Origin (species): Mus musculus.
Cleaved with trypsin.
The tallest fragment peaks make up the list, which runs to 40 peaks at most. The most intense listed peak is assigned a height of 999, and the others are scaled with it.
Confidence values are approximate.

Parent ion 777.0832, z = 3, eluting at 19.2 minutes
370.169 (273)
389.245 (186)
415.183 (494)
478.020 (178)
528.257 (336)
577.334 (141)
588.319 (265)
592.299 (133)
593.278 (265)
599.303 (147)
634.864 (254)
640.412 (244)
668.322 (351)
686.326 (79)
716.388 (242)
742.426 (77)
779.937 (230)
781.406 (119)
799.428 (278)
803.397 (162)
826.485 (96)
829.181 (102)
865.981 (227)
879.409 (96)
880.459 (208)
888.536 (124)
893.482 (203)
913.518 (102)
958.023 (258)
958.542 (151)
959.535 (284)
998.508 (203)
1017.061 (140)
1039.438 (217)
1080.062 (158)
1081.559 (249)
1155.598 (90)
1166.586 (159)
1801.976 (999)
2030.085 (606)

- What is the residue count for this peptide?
  20 residues.

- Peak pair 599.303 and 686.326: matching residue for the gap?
  Peak-to-peak difference 87.023; matches serine (S), residue mass 87.032.

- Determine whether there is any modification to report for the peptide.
  Yes, it has carbamidomethylation on the N-terminus.

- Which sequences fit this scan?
  [+57.0215]-LEDLASLVYLNESSVLHTLR
Match probability: 0.90

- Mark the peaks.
  389.245 y3, 415.183 b3, 528.257 b4, 599.303 b5, 668.322 b6-H2O, 686.326 b6, 716.388 y12^2, 781.406 b7-H2O, 799.428 b7, 865.981 y15^2, 958.023 y17^2, 1080.062 y19^2, 1155.598 y10, 1801.976 y16, 2030.085 y18

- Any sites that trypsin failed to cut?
  None.

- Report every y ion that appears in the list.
  y3, y10, y12, y15, y16, y17, y18 and y19.

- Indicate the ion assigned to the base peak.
  m/z 1801.976 is identified as y16, representing the last 16 residues (ASLVYLNESSVLHTLR), charge 1+.

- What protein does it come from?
  Unconventional myosin-XVIIIa (Myo18a, Q9JMH9), residues 407 to 426.